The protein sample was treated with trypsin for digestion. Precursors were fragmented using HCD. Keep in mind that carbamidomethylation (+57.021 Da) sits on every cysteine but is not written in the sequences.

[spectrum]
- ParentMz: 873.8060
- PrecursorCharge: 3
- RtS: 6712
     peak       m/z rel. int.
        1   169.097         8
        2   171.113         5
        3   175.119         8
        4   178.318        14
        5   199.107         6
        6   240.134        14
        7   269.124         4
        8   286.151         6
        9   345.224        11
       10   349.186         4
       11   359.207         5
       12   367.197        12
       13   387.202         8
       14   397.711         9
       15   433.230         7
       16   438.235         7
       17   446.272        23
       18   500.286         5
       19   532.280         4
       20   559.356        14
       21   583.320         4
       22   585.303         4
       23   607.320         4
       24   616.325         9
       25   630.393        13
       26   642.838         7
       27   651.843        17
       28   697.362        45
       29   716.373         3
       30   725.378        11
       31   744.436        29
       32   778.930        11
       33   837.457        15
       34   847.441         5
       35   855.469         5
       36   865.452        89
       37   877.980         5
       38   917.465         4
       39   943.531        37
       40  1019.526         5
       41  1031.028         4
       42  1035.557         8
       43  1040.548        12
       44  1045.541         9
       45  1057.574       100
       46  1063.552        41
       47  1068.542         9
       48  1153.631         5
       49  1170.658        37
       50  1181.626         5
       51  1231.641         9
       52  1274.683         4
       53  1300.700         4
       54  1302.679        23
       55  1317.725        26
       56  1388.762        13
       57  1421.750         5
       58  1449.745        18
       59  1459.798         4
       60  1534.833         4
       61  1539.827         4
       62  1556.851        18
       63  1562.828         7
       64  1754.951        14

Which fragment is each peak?
internal PA = 169.097; internal GL = 171.113; y1 = 175.119; internal PT = 199.107; internal PAA = 240.134; b2-NH3 = 269.124; b2 = 286.151; y3 = 345.224; b6^2 = 349.186; internal PAPT = 367.197; internal PAAF = 387.202; b7^2 = 397.711; b8^2 = 433.230; internal PTPAA = 438.235; y4 = 446.272; internal PAAFI = 500.286; b10^2 = 532.280; y5 = 559.356; b5 = 583.320; internal PTPAAF = 585.303; b12-H2O^2 = 607.320; b12^2 = 616.325; y6 = 630.393; b13-H2O^2 = 642.838; b13^2 = 651.843; b6 = 697.362; b14-H2O^2 = 716.373; b14^2 = 725.378; y7 = 744.436; y15^2 = 778.930; a8 = 837.457; b8-H2O = 847.441; y8-NH3 = 855.469; b8 = 865.452; y17^2 = 877.980; y9 = 943.531; b20^2 = 1031.028; a10 = 1035.557; y10-NH3 = 1040.548; b10-H2O = 1045.541; y10 = 1057.574; b10 = 1063.552; y11-NH3 = 1153.631; y11 = 1170.658; b12 = 1231.641; a13 = 1274.683; y12-NH3 = 1300.700; b13 = 1302.679; y12 = 1317.725; y13 = 1388.762; a14 = 1421.750; b14 = 1449.745; y14 = 1459.798; a15 = 1534.833; y15-NH3 = 1539.827; y15 = 1556.851; b15 = 1562.828; y17 = 1754.951

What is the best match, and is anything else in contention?
- ERPVTNPAPTPAAFINAQNAITGLR, 99%

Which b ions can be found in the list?
b2, b5, b6, b7, b8, b10, b12, b13, b14, b15 and b20.